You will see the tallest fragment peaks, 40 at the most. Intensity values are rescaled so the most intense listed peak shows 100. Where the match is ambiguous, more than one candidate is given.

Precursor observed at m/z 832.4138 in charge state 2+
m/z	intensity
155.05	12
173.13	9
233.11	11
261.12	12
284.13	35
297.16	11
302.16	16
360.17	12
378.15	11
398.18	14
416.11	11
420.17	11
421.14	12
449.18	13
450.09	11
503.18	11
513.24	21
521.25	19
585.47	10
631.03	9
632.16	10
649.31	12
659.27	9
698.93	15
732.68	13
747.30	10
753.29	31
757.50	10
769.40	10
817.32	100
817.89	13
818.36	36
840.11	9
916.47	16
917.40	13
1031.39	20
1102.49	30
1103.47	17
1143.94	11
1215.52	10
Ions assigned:
| m/z | ion |
|---|---|
| 420.17 | y4+ |
| 521.25 | y5+ +T |
| 649.31 | y6+ +Q |
| 817.32 | y8+ +PA |
| 916.47 | y9+ +V |
| 1031.39 | y10+ +D |
| 1102.49 | y11+ +A |
| 1215.52 | y12+ +L |
| 173.13 | b2+ +AT |
| 302.16 | b3+ +E |
| 449.18 | b4+ +F |
| 503.18 | y5-H2O+ |
| 155.05 | b2-H2O+ |
| 284.13 | b3-H2O+ |
| 421.14 | a4+ |
| 1103.47 | y11+ isotope |
Best hit: ATEFLADVPAQTDASK
Posterior probability: 0.99
Mods: none; Molecular formula: C72H114N18O27; Precursor mass error: +1.8 ppm; Intensity explained: 52%; Cleavages seen: 10 of 15; From protein: Aldehyde dehydrogenase (Tery_1926, Q113Z3); Location: 98-113; Taxon: Trichodesmium erythraeum; Order taken from the database: A1-T2, P9-A10, D13-K16

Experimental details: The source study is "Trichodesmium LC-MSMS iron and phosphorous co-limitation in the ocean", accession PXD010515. This sample is of Trichodesmium erythraeum IMS101 origin. Sample conditions: strain: IMS101. Protease for the digest: trypsin. Acquisition was done on Orbitrap Fusion. MS2 resolution: low (0.5 m/z tolerance).